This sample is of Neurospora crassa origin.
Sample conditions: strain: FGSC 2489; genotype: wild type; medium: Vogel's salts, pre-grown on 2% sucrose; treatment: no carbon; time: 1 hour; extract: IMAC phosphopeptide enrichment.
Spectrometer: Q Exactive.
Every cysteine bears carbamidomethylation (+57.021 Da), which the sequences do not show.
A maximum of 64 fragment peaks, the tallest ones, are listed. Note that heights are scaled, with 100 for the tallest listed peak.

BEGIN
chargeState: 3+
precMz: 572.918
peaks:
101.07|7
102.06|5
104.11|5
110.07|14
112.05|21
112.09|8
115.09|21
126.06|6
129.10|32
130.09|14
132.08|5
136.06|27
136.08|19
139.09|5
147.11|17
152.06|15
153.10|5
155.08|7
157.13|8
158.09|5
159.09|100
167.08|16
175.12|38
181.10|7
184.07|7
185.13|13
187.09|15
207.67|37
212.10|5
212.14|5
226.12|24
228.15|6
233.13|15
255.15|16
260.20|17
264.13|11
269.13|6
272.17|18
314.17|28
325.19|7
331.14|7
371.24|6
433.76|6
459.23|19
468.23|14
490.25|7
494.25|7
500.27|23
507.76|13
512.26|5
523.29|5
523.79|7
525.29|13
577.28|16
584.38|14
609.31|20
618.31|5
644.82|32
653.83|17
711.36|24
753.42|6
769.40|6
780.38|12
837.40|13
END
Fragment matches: 175.12: y1 +R, 272.17: y2 +P, 500.27: y4 +PM, 711.36: y6 +PN, 331.14: b3 +SGW, 158.09: y1-NH3, 255.15: y2-NH3, 780.38: y7-H3PO4, 609.31: y11-H3PO4++, 644.82: y12-H3PO4++, 110.07: imm H, 112.09: imm R-NH3, 159.09: imm W
Peptide matches:
- SGWASGHRS[Phospho]PNPMPR [70%]
- SGWAS[Phospho]GHRSPNPMPR [25%]
The peaks do not settle the modification site.
Observed mass: 1715.732 Da